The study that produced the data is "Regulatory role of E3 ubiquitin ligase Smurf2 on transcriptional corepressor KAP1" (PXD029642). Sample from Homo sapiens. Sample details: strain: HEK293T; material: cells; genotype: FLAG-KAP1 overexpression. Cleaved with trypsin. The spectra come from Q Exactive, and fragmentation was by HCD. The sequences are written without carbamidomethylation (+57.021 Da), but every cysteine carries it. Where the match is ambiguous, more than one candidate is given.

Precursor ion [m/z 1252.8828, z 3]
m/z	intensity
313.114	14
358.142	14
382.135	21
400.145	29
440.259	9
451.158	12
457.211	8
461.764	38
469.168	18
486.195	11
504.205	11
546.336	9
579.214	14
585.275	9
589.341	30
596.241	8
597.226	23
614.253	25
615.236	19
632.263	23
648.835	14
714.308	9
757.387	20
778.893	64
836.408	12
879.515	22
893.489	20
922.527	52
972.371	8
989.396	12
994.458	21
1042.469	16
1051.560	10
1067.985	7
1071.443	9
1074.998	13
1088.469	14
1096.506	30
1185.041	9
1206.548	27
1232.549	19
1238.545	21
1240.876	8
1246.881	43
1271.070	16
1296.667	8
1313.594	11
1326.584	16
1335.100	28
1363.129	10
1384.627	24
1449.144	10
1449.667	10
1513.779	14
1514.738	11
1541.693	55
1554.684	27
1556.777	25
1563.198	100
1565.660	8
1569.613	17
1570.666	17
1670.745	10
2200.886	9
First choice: unassigned
Neutral mass: 3755.627 Da